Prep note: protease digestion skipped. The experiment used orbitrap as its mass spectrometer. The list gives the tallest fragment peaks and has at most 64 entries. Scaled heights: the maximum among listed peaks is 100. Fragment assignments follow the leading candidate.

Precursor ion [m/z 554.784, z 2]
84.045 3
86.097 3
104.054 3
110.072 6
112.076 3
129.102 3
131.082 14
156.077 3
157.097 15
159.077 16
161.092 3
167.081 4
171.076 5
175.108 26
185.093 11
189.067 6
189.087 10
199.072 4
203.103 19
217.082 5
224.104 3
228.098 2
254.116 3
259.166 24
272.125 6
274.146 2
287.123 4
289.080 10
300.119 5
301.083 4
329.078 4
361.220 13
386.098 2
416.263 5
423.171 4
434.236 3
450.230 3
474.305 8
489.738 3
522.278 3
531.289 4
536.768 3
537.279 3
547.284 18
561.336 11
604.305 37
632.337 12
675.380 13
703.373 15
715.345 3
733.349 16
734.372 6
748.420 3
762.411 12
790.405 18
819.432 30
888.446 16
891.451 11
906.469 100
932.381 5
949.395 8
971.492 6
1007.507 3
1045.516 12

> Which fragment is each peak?
361.220 y3 +SVR
474.305 y4 +I
561.336 y5 +S
675.380 y6 +N
762.411 y7 +S
819.432 y8 +G
906.469 y9 +S
1007.507 y10 +T
203.103 b2 +TT
185.093 b2-H2O
272.125 b3-H2O
175.108 a2
161.092 TS-CO internal
171.076 TS-H2O internal
189.087 TS internal
86.097 L/I immonium

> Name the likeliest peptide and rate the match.
TTSGSNSISVR (0.99)

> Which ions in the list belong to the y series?
y3, y4, y5, y6, y7, y8, y9 and y10.

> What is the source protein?
Ankyrin repeat and LEM domain-containing protein 2 (ANKLE2, Q86XL3), residues 628 to 638.

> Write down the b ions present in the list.
b2.